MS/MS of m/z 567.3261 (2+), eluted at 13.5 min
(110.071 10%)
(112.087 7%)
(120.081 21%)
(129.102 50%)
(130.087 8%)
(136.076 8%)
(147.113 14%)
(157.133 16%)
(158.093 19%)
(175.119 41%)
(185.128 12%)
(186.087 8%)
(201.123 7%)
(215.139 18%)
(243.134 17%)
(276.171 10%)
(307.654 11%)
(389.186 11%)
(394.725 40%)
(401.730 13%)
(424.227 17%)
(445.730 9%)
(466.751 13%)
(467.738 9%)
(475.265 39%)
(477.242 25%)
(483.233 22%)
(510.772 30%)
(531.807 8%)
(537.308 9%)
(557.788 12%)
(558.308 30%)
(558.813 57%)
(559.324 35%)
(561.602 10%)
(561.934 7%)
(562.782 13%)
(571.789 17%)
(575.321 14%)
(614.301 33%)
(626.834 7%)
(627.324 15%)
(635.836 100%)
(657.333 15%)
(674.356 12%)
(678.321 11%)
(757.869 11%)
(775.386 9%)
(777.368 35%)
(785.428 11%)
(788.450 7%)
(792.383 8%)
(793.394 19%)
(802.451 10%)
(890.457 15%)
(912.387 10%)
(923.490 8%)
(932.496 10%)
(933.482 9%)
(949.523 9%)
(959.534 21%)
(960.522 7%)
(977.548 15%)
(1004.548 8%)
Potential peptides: {"ALFKDEVRR": "near certain"}
Mods: none; Calculated monoisotopic mass: 1132.6353 Da; Bonds covered: 6 of 8; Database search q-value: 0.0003; Protein match: GMP synthase [glutamine-hydrolyzing] (guaA, F0RH22); Species: Cellulophaga lytica; Observed mass: 1132.638 Da; Residues the ladder does not order: E6-R8
Ions assigned:
(110.071 10%) "?"
(112.087 7%) "Imm-R-NH3"
(120.081 21%) "Imm-F"
(129.102 50%) "?"
(130.087 8%) "?"
(136.076 8%) "?"
(147.113 14%) "?"
(157.133 16%) "a2"
(158.093 19%) "y1-NH3"
(175.119 41%) "y1"
(185.128 12%) "b2"
(186.087 8%) "?"
(201.123 7%) "?"
(215.139 18%) "?"
(243.134 17%) "?"
(276.171 10%) "?"
(307.654 11%) "?"
(389.186 11%) "?"
(394.725 40%) "?"
(401.730 13%) "y6++"
(424.227 17%) "?"
(445.730 9%) "?"
(466.751 13%) "y7-NH3++"
(467.738 9%) "?"
(475.265 39%) "y7++"
(477.242 25%) "?"
(483.233 22%) "?"
(510.772 30%) "?"
(531.807 8%) "y8++"
(537.308 9%) "?"
(557.788 12%) "?"
(558.308 30%) "?"
(558.813 57%) "parent-NH3++"
(559.324 35%) "?"
(561.602 10%) "?"
(561.934 7%) "?"
(562.782 13%) "?"
(571.789 17%) "?"
(575.321 14%) "b5"
(614.301 33%) "?"
(626.834 7%) "?"
(627.324 15%) "?"
(635.836 100%) "?"
(657.333 15%) "y5-NH3"
(674.356 12%) "y5"
(678.321 11%) "?"
(757.869 11%) "?"
(775.386 9%) "?"
(777.368 35%) "?"
(785.428 11%) "?"
(788.450 7%) "?"
(792.383 8%) "?"
(793.394 19%) "?"
(802.451 10%) "y6"
(890.457 15%) "?"
(912.387 10%) "?"
(923.490 8%) "?"
(932.496 10%) "y7-NH3"
(933.482 9%) "?"
(949.523 9%) "y7"
(959.534 21%) "b8"
(960.522 7%) "?"
(977.548 15%) "?"
(1004.548 8%) "?"

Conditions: The study's record names Cellulophaga lytica and Pseudosulfitobacter pseudonitzschiae. Sample conditions: material: cells from agar colonies; medium: RMAR agar (1.2% agar). For digestion, trypsin was used. Acquired on Orbitrap Exploris 480 with HCD.